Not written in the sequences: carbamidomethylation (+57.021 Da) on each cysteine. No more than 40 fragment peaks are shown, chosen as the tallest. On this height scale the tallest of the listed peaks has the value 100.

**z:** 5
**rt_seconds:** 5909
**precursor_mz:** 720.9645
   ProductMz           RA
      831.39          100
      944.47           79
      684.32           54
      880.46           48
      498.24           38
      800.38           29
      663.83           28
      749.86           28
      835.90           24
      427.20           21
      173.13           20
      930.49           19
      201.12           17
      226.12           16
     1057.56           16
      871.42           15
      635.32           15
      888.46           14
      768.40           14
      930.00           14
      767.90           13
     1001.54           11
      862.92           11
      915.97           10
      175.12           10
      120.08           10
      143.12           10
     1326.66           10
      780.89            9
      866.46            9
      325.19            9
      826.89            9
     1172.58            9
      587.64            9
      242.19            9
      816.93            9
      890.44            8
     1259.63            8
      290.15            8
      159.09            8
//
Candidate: no reliable match

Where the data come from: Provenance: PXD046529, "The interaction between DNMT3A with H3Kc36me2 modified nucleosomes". In terms of species, the sample is from Homo sapiens. Experimental condition: material: recombinant DNMT3A1 (1-427) in complex with H3Kc36me2 nucleosomes; treatment: EDC/sulfo-NHS cross-linking; extract: gel bands above DNMT3A1 1-427, tryptic digest. For digestion, trypsin was used. Run on Orbitrap Fusion Lumos.